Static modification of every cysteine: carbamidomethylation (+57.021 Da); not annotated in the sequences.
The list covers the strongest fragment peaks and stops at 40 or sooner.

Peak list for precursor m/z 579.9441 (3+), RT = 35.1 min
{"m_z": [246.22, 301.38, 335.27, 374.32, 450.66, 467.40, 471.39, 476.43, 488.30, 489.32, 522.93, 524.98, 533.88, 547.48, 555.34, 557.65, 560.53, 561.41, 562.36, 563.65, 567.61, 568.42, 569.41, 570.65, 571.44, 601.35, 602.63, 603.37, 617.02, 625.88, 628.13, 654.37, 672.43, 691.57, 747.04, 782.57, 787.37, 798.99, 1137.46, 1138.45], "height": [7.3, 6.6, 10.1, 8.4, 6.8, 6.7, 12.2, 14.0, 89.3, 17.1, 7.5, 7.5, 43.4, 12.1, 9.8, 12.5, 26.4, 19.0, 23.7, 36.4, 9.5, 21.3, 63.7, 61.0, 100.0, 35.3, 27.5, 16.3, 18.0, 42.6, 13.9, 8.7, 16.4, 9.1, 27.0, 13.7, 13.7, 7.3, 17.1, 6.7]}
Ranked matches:
- AALEHGENEDAINQAR (prob. 90%)
Elemental formula: C70H112N24O28
Theoretical neutral mass: 1736.8078 Da
Precursor mass error: +1.5 ppm
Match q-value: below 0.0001
Precursor neutral mass: 1736.810 Da
Assignments: 246.22 is y2; 301.38 is y5++; 374.32 is y3; 467.40 is b9-H2O++; 476.43 is b9++; 488.30 is y4; 489.32 is y4 iso1; 524.98 is b10-H2O++; 533.88 is b10++; 569.41 is b11++; 571.44 is y10-H2O++; 601.35 is y5; 617.02 is b12-H2O++; 625.88 is b12++; 654.37 is y6-H2O; 672.43 is y6; 747.04 is b14++; 782.57 is b15++; 787.37 is y7; 1137.46 is b11; 1138.45 is b11 iso1

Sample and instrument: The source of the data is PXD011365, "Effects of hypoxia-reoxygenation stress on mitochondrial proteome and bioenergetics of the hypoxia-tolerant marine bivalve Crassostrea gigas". Origin (species): Magallana gigas. Experimental condition: material: gill mitochondria; extract: phosphoprotein-enriched mitochondrial proteins. Enzymatic digestion was performed using trypsin. Fragmentation used: CID. Low-resolution MS/MS; allow 0.5 m/z on fragment masses.